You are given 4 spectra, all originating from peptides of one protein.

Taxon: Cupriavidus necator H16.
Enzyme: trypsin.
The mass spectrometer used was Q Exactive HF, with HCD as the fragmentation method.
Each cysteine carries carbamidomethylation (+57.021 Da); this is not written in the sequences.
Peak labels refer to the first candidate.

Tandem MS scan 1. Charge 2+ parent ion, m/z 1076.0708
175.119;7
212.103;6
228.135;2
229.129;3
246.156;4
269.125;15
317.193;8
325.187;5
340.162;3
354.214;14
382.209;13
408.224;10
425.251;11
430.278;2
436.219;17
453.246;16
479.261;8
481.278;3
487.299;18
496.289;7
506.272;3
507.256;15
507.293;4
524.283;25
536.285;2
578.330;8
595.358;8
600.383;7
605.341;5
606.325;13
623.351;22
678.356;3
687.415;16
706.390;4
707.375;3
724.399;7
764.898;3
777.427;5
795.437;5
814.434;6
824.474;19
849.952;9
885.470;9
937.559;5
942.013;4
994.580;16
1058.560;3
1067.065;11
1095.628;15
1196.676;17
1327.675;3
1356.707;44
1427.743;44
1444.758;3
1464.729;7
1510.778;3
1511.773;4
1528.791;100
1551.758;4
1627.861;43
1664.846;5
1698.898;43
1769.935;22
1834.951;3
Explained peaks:
175.12,y1
212.10,int(PN)
228.14,int(NL)
229.13,y2-NH3
246.16,y2
269.13,b3
317.19,y3
325.19,int(PNL)
354.21,a4
382.21,b4
425.25,a5
430.28,y4
436.22,b5-NH3
453.25,b5
487.30,y5
496.29,a6
506.27,b6-H2O
507.26,b6-NH3
524.28,b6
595.36,a7
600.38,y6
605.34,b7-H2O
606.33,b7-NH3
623.35,b7
687.42,y7
706.39,b8-H2O
707.38,b8-NH3
724.40,b8
764.90,y15(2+)
777.43,b9-H2O
795.44,b9
814.43,y16(2+)
824.47,y8
849.95,y17(2+)
885.47,y18(2+)
937.56,y9
942.01,y19(2+)
994.58,y10
1067.07,parent-H2O(2+)
1095.63,y11
1196.68,y12
1327.68,b14
1356.71,y13
1427.74,y14
1464.73,b15
1510.78,y15-H2O
1511.77,y15-NH3
1528.79,y15
1551.76,b16
1627.86,y16
1664.85,b17
1698.90,y17
1769.94,y18
1834.95,b19
Peptide: GPNLAAVTACTTGLHSIGLAAR
Estimated confidence: secure

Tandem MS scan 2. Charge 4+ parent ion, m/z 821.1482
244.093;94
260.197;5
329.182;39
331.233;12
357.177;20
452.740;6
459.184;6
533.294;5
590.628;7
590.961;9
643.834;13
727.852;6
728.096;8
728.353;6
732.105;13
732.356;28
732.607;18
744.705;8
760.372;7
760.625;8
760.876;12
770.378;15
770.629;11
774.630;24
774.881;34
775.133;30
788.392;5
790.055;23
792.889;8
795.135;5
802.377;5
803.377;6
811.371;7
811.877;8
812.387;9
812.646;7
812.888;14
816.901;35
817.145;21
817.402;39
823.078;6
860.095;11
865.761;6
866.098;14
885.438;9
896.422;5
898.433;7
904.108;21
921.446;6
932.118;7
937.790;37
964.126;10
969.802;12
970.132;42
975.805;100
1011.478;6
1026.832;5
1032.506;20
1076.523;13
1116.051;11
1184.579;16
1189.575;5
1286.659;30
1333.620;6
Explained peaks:
244.09,b3
260.20,y2
329.18,a4
331.23,y3
357.18,b4
452.74,y8(2+)
459.18,int(NTDQ)
533.29,y5
590.63,y17(3+)
590.96,y17(3+) 13C
643.83,y12(2+)
760.37,y28(4+)
760.63,y28(4+) 13C
760.88,y28(4+) 13C2
774.63,y29(4+)
774.88,y29(4+) 13C
775.13,y29(4+) 13C2
788.39,y15(2+)
790.06,y22(3+)
816.90,y16(2+)
817.40,y16(2+) 13C
823.08,y23(3+)
865.76,y24(3+)
866.10,y24(3+) 13C
885.44,y17(2+)
904.11,y25(3+)
937.79,y26(3+)
975.81,y27(3+)
1032.51,y29(3+)
1076.52,y10
1116.05,y21(2+)
1184.58,y22(2+)
1286.66,y12
Peptide: DAGINTDQVHYLNAHGTSTPLGDKNESDAIK
Estimated confidence: secure

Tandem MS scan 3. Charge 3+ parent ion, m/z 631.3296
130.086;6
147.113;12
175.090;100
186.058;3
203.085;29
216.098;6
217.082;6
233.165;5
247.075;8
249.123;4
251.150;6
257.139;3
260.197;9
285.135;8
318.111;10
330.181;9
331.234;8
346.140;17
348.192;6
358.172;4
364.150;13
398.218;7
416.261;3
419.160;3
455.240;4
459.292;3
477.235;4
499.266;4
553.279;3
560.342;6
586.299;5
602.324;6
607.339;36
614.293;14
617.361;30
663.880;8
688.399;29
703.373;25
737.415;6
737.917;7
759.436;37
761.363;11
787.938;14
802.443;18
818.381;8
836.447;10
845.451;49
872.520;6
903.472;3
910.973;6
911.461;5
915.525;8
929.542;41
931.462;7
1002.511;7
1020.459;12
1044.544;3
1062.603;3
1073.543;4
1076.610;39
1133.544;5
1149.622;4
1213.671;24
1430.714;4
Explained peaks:
130.09,y1-NH3
147.11,y1
175.09,a2
203.09,b2
217.08,int(DT)
247.08,int(MD)
249.12,int(TF)
251.15,int(IH)
257.14,int(HF-CO)
260.20,y2
285.14,int(HF)
318.11,b3
331.23,y3
346.14,int(DTF-H2O)
358.17,int(AGTQ)
364.15,int(DTF)
398.22,int(FIH)
419.16,b4
455.24,int(IHFG)
459.29,y4
477.24,int(DTFI)
499.27,int(TFIH)
560.34,y5
607.34,y12(2+)
617.36,y6
663.88,y13(2+)
688.40,y7
737.42,y14(2+)
737.92,y14(2+) 13C
759.44,y8
787.94,y15(2+)
836.45,y16-H2O(2+)
845.45,y16(2+)
872.52,y9
910.97,y17(2+)
929.54,y10
1020.46,b9
1076.61,y11
1133.54,b10
1213.67,y12
Peptide: AMDTFIHFGIAAGTQALK
Estimated confidence: secure
Apparently also in the isolation window: ISFLVTADALGR (2+, m/z 631.86): b3 348.19, y4 416.26, y6 602.32, y7 703.37, y8 802.44, y9 915.53, y11 1149.62

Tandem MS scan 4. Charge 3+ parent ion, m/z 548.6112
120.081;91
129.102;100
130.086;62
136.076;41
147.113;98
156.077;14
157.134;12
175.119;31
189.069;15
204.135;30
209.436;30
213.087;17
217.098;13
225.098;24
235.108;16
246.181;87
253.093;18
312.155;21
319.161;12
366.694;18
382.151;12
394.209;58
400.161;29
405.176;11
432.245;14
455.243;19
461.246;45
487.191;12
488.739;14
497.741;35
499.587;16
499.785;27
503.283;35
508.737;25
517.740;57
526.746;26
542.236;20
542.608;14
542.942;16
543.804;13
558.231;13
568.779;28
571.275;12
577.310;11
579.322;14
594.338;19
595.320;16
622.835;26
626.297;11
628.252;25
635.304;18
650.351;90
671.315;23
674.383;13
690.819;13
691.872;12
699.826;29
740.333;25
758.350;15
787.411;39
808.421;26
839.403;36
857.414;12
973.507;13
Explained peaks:
120.08,immonium F
129.10,y1-H2O
130.09,y1-NH3
147.11,y1
225.10,int(HS)
235.11,a2
246.18,y2
253.09,int(DH)
382.15,b3-H2O
394.21,y7(2+)
400.16,b3
405.18,int(FAGE)
432.25,y4
455.24,int(VHFA)
461.25,y13(3+)
487.19,b4
488.74,b9-H2O(2+)
497.74,b9(2+)
499.59,y14(3+)
503.28,y5
542.61,parent-H2O(3+)
542.94,parent-H2O(3+) 13C
543.80,y10(2+)
558.23,b5
571.28,b10(2+)
579.32,y11(2+)
622.84,y12(2+)
626.30,b12-H2O(2+)
635.30,b12(2+)
650.35,y6
671.32,b6
690.82,b13-H2O(2+)
699.83,b13(2+)
740.33,b7-H2O
758.35,b7
787.41,y7
839.40,b8-H2O
857.41,b8
973.51,y9
Peptide: FDHSALSVHFAGEVK
Estimated confidence: secure

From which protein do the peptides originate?
3-oxoacyl-[acyl-carrier-protein] synthase 2 (fabF, Q0K8M3).

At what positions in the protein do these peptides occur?
FDHSALSVHFAGEVK (41-55), AMDTFIHFGIAAGTQALK (70-87), GPNLAAVTACTTGLHSIGLAAR (155-176), DAGINTDQVHYLNAHGTSTPLGDKNESDAIK (288-318).

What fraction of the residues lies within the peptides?
86 of 410 residues, which is 21%.